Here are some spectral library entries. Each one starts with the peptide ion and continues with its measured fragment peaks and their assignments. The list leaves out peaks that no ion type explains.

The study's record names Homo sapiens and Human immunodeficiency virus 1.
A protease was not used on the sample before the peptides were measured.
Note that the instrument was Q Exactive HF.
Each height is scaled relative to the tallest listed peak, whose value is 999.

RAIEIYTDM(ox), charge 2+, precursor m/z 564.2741
84.044 36 immonium E-H2O
86.096 213 immonium L/I
136.075 642 immonium Y
166.053 999 y1
217.081 190 y2-CH4SO
263.069 198 y2-H2O
281.080 585 y2
341.229 60 b3
362.134 45 internal YTD-H2O
364.117 131 y3-H2O
380.145 36 internal YTD
382.127 207 y3
470.271 394 b4
527.180 88 y4-H2O
545.190 105 y4
555.360 100 a5
583.355 507 b5
718.423 137 a6
746.418 349 b6
819.470 81 a7
829.455 100 b7-H2O
847.465 158 b7
944.481 122 b8-H2O
962.492 232 b8
Reliability: 99%

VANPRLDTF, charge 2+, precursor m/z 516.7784
72.080 999 immonium V
74.060 88 immonium T
86.096 332 immonium L/I
120.081 505 immonium F
143.118 460 a2
166.086 387 y1
171.112 449 b2
201.123 80 internal LD-CO
229.118 19 internal LD
267.133 84 y2
285.155 63 b3
482.271 27 internal PRLD
583.318 17 internal PRLDT
651.347 19 y5
730.387 55 y6-H2O
748.397 400 y6
766.419 55 b7
862.439 227 y7
867.466 31 b8
933.477 88 y8
Reliability: 99%